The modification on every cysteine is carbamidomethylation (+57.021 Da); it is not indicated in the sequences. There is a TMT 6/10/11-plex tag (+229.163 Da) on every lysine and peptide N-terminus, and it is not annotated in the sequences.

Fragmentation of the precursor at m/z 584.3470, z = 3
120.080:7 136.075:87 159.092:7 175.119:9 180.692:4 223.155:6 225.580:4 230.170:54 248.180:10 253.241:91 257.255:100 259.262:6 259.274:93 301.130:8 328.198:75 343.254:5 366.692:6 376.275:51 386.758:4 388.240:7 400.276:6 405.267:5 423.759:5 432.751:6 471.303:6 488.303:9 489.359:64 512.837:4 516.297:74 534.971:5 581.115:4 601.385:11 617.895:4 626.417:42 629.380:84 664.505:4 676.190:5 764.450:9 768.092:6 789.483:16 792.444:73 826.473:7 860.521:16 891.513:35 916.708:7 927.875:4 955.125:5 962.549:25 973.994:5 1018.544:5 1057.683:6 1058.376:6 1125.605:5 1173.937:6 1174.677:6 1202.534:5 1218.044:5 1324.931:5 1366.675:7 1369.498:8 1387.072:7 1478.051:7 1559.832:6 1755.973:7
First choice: SAQLYVAYHLK [99%]
Mods: only the fixed ones; Elemental formula: C77[13C]8H133N17[15N]2O20; Mass error: +0.5 ppm; Explained intensity: 53%; Bond coverage: 9 of 10; Species: Mytilus galloprovincialis; Neutral mass: 1750.019 Da; Residues the ladder does not order: S1-A2
Matched peaks:
120.080 7 ?
136.075 87 immonium Y
159.092 7 ?
175.119 9 ?
180.692 4 ?
223.155 6 ?
225.580 4 ?
230.170 54 intact tag
248.180 10 ?
253.241 91 ?
257.255 100 ?
259.262 6 ?
259.274 93 ?
301.130 8 internal-YH
328.198 75 ?
343.254 5 ?
366.692 6 ?
376.275 51 y1
386.758 4 ?
388.240 7 b2
400.276 6 ?
405.267 5 ?
423.759 5 ?
432.751 6 ?
471.303 6 ?
488.303 9 a3
489.359 64 y2
512.837 4 ?
516.297 74 b3
534.971 5 ?
581.115 4 ?
601.385 11 a4
617.895 4 ?
626.417 42 y3
629.380 84 b4
664.505 4 ?
676.190 5 ?
764.450 9 a5
768.092 6 ?
789.483 16 y4
792.444 73 b5
826.473 7 ?
860.521 16 y5
891.513 35 b6
916.708 7 ?
927.875 4 ?
955.125 5 ?
962.549 25 b7
973.994 5 ?
1018.544 5 ?
1057.683 6 ?
1058.376 6 ?
1125.605 5 b8
1173.937 6 ?
1174.677 6 ?
1202.534 5 ?
1218.044 5 ?
1324.931 5 ?
1366.675 7 ?
1369.498 8 ?
1387.072 7 ?
1478.051 7 ?
1559.832 6 ?
1755.973 7 ?

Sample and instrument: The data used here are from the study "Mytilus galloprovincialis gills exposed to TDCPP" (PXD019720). Biological source: Mytilus galloprovincialis. Experimental condition: run type: fraction series; material: gills; mixed conditions: control, solvent control (acetone) and TDCPP 10 µg/L at 7 and 28 days; extract: high pH reversed-phase peptide fraction; fraction: fraction 7. The proteins had been digested by trypsin. Note that the instrument was LTQ Orbitrap Elite.